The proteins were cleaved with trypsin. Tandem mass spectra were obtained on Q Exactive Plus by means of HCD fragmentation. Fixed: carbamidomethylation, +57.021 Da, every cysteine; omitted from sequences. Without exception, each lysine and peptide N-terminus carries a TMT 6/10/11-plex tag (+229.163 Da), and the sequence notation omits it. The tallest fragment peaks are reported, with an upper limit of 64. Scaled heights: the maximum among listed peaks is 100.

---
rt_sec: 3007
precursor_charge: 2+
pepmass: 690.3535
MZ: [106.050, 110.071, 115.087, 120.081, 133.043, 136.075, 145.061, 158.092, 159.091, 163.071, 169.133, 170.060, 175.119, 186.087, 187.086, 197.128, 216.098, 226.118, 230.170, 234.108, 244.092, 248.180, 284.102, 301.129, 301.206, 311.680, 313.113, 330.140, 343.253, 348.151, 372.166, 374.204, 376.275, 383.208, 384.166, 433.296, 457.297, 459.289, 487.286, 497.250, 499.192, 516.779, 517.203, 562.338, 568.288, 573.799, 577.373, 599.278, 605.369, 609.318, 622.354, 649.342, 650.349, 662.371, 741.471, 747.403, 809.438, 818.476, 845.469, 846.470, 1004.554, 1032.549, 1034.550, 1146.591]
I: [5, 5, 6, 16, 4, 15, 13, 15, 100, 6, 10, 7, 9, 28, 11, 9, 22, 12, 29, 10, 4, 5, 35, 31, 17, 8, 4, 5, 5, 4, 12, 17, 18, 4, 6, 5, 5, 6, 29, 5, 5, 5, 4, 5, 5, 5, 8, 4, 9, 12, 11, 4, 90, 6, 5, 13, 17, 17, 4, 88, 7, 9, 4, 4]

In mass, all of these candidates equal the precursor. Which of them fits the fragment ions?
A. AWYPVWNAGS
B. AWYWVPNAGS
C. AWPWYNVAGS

AWYPVWNAGS (A).

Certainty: 99%
Assigned peaks: 106.050 [y1] | 136.075 [Y immonium] | 145.061 [y2-H2O] | 158.092 [int. NA-CO] | 159.091 [W immonium] | 163.071 [y2] | 169.133 [int. PV-CO] | 186.087 [int. NA] | 197.128 [int. PV] | 216.098 [y3-H2O] | 230.170 [whole tag] | 234.108 [y3] | 301.129 [int. WN] | 301.206 [b1] | 330.140 [y4-H2O] | 348.151 [y4] | 372.166 [int. WNA] | 383.208 [int. PVW] | 459.289 [a2] | 487.286 [b2] | 497.250 [int. PVWN] | 517.203 [y5-NH3] | 568.288 [int. PVWNA] | 622.354 [a3] | 650.349 [b3] | 747.403 [b4] | 818.476 [a5] | 846.470 [b5] | 1004.554 [a6] | 1032.549 [b6] | 1146.591 [b7]